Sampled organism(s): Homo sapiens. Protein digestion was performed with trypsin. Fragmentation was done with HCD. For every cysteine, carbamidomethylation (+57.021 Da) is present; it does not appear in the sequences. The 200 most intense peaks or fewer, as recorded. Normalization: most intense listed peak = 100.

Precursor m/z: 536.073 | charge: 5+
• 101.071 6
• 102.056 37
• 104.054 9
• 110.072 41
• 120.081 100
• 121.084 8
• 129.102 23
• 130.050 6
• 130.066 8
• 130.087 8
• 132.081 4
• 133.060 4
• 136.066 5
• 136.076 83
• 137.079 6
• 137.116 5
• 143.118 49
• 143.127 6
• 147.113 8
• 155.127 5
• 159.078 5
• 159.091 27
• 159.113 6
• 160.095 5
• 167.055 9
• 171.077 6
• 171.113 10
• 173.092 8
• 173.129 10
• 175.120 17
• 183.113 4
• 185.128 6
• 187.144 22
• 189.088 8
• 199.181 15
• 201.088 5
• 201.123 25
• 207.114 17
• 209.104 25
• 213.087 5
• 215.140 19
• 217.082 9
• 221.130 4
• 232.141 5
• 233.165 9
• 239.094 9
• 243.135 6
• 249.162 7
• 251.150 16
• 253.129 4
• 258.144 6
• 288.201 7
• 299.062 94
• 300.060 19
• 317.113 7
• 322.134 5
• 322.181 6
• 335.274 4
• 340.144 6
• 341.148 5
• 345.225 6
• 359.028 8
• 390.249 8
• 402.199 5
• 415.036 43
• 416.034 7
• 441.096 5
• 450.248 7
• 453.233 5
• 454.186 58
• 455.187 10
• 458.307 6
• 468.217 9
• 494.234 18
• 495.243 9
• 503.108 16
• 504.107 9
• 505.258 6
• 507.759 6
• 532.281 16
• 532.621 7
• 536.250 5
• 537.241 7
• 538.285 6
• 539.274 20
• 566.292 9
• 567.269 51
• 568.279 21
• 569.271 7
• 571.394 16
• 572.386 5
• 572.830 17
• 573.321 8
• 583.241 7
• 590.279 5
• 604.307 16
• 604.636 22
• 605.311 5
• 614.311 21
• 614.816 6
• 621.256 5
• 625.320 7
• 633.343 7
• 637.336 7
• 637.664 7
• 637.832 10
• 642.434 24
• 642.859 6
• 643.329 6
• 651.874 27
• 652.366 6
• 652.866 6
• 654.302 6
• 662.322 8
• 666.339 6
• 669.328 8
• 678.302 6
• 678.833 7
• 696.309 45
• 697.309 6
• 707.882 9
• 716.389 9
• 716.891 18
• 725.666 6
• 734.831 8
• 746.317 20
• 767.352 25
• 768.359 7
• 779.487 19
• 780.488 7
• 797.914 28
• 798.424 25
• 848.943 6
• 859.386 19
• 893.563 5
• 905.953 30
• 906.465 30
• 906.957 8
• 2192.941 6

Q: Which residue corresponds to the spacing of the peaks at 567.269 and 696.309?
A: Delta = 129.040; match: glutamate (E) (residue mass 129.043).

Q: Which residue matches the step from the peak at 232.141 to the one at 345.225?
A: Gap: 113.084 | Match: leucine or isoleucine (L/I) | Residue mass: 113.084

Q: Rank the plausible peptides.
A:
  HAMNLEAVN[Deamidated]TYEGTHDIHALILGR (95%)
  HAMNLEAVNTYEGTHDIHALILGR isolated at M+1 (5%)

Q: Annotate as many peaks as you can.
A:
| m/z | ion |
|---|---|
| 102.06 | immonium E |
| 104.05 | immonium M |
| 110.07 | immonium H |
| 136.08 | immonium Y |
| 137.08 | immonium Y M+1 |
| 175.12 | y1 |
| 209.10 | b2 |
| 232.14 | y2 |
| 322.13 | b3-H2O |
| 340.14 | b3 |
| 345.23 | y3 |
| 390.25 | y7 2+ |
| 454.19 | b4 |
| 455.19 | b4 M+1 |
| 458.31 | y4 |
| 532.28 | y14 3+ |
| 539.27 | a5 |
| 567.27 | b5 |
| 571.39 | y5 |
| 572.83 | y10 2+ |
| 604.31 | y16 3+ |
| 604.64 | y16 3+ M+1 |
| 637.34 | y17 3+ |
| 637.66 | y17 3+ M+1 |
| 642.43 | y6 |
| 642.86 | y12-H2O 2+ |
| 651.87 | y12 2+ |
| 678.30 | b6-H2O |
| 696.31 | b6 |
| 697.31 | b6 M+1 |
| 707.88 | y13-NH3 2+ |
| 716.39 | y13 2+ |
| 767.35 | b7 |
| 768.36 | b7 M+1 |
| 779.49 | y7 |
| 780.49 | y7 M+1 |
| 797.91 | y14 2+ |
| 905.95 | y16 2+ |

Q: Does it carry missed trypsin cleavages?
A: No missed cleavages.

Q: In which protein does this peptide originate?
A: Glutaryl-CoA dehydrogenase, mitochondrial (GCDH, Q92947), residues 403 to 426.

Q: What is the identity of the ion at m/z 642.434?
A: m/z: 642.434 | Ion: y6 | Description: the last 6 residues (ALILGR), charge 1+

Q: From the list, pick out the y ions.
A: y1, y2, y3, y4, y5, y6, y7, y10, y12, y13, y14, y16 and y17.